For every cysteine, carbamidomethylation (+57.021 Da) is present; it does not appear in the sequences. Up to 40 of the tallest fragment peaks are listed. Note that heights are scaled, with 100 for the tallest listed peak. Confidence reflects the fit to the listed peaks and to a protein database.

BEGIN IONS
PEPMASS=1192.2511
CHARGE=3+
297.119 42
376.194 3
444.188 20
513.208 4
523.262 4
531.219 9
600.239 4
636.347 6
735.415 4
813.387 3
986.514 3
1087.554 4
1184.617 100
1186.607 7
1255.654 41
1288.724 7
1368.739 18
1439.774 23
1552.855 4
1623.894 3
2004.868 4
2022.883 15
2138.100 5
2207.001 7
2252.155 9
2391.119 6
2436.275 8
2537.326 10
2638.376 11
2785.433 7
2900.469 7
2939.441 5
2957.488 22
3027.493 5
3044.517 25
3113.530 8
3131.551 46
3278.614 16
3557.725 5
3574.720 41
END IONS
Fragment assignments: 376.194: y3; 523.262: y4; 636.347: y5; 735.415: y6; 986.514: y8; 1087.554: y9; 1184.617: y10; 1255.654: y11; 1368.739: y12; 1439.774: y13; 1552.855: y14; 1623.894: y15; 2138.100: y19; 2252.155: y20; 2436.275: y22; 2537.326: y23; 2638.376: y24; 2785.433: y25; 2900.469: y26; 2957.488: y27; 3044.517: y28; 3131.551: y29; 3278.614: y30; 297.119: b4; 444.188: b5; 531.219: b6; 2022.883: b20; 2207.001: b22; 2391.119: b24; 3027.493: y28-17; 3113.530: y29-18; 513.208: b6-18; 600.239: b7-18; 2004.868: b20-18; 3574.720: precursor
Suggested sequence: GN[Ammonia-loss]AAFSSGDFTTAINHFTEAIALAPTNHVLFSNR (70%); alternatively something unlisted (30%)

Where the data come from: The sample was prepared from Arabidopsis thaliana. Roots labeled with 150 µM biotin for 1 h; streptavidin bead enrichment of biotinylated proteins, SDS-PAGE in-gel trypsin digest, C18 StageTip cleanup; nanoLC-MS/MS on Q Exactive HF, DDA top10 HCD. Proteolysis: trypsin. Data acquired on Q Exactive HF. Charge deconvolution was applied to those fragments whose charge was readable.